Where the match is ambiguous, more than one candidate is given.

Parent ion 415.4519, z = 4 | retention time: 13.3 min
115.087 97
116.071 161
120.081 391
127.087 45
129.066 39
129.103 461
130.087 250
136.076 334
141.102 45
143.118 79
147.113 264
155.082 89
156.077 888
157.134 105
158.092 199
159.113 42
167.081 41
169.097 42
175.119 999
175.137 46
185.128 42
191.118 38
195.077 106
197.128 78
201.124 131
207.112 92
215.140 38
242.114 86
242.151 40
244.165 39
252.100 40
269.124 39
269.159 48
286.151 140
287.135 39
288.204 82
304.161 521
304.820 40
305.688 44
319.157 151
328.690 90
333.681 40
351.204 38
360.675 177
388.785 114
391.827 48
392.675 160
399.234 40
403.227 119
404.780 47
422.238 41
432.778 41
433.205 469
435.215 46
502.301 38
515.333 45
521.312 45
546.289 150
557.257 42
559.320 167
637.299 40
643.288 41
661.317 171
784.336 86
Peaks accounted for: 175.119 y1+ | 304.161 y2+ | 433.205 y3+ | 546.289 y4+ | 661.317 y5+ | 319.157 b5++ | 784.336 b6+ | 392.675 b6++ | 557.257 b9++ | 158.092 y1-NH3+ | 286.151 y2-H2O+ | 287.135 y2-NH3+
Possible sequences:
#1 [Carbamidomethyl]-NKHEAM[Oxidation]ITDLEER, probability 0.35
#2 NKH[Carbamidomethyl]EAM[Oxidation]ITDLEER, probability 0.25
#3 NK[Carbamidomethyl]HEAM[Oxidation]ITDLEER, probability 0.10
#4 NKHE[Carbamidomethyl]AM[Oxidation]ITDLEER, probability 0.05
The peaks do not settle the modification site.
Neutral mass: 1657.778 Da

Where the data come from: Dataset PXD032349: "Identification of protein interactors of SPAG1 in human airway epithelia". The sample under study is from Homo sapiens. For digestion, trypsin was used. Measured on Q Exactive HF (HCD).